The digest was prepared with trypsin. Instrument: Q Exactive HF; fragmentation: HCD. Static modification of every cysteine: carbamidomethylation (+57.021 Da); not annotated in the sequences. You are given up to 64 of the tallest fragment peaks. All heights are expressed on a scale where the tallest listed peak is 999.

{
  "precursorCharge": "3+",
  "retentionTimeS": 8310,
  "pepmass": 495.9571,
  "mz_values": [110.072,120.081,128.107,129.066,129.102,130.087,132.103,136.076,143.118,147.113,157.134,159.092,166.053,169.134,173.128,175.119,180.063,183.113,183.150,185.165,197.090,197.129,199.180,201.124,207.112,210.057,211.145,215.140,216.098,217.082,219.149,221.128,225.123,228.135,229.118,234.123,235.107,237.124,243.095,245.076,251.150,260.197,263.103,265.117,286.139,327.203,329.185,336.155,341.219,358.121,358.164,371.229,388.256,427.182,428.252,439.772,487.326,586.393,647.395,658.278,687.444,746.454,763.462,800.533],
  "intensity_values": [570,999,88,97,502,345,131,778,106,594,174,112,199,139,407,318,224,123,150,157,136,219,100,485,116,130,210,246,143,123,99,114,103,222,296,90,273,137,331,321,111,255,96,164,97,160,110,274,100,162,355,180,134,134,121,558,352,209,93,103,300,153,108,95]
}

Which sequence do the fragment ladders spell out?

At charge 3+, a precursor m/z of 495.9571 gives a neutral mass of 1484.849 Da.

y series, read from the C-terminus, beginning at water plus a proton (19.018):
y1 147.113: +128.095 = K
y2 260.197: +113.084 = L/I
y3 388.256: +128.059 = Q
y4 487.326: +99.070 = V
y5 586.393: +99.067 = V
y6 687.444: +101.051 = T
y7 800.533: +113.089 = L/I
Gap between the last y ion and the whole peptide (MH+): 685.32 = a gap (residues unknown)

From a start of one proton (1.007), the b ions read from the N-terminal end:
b2 229.118: +228.111 = a gap, perhaps D + L/I, or E + V, or M + P
b3 358.164: +129.046 = E

The complement of y 800.533 lies 328.17 from b 358.164: a gap (residues unknown)

What the steps support is [gap 228.111]E[gap 328.17]LTVVQLK; they leave the rest open. L is written for L/I.

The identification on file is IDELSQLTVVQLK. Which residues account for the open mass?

- ID: calculated 228.111, observed 228.111
- LSQ: calculated 328.175, observed 328.17
The whole peptide comes to 1484.845 Da, against 1484.849 measured.

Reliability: very high
Assigned peaks: {"147.113": "y1", "129.102": "y1-H2O", "201.124": "a2", "358.164": "b3", "487.326": "y4", "130.087": "y1-NH3", "687.444": "y6", "229.118": "b2", "260.197": "y2", "586.393": "y5", "371.229": "y3-NH3", "327.203": "internal VVQ", "388.256": "y3", "428.252": "internal TVVQ", "329.185": "internal LSQ", "341.219": "internal VQL", "800.533": "y7"}